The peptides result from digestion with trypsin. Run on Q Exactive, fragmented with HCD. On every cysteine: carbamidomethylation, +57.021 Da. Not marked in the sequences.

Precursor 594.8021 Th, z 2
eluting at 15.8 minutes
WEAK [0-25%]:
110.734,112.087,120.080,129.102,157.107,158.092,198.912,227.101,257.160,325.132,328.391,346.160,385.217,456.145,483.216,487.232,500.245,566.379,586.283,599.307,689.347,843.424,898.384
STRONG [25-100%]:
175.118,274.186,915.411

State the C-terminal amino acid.
R = arginine.

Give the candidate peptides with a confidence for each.
RLDDVSNDVR [very high]

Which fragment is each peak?
R-NH3 immonium	112.087
y1-H2O	157.107
y1-NH3	158.092
y1	175.118
y2-NH3	257.160
y2	274.186
b3	385.217
b4-NH3	483.216
b4	500.245
precursor-NH3(2+)	586.283
b5	599.307
y6	689.347
b8-NH3	898.384
b8	915.411

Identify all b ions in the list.
b3, b4, b5 and b8.

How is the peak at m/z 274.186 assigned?
Ion y2 is the peak at m/z 274.186: the last 2 residues (VR), charge 1+.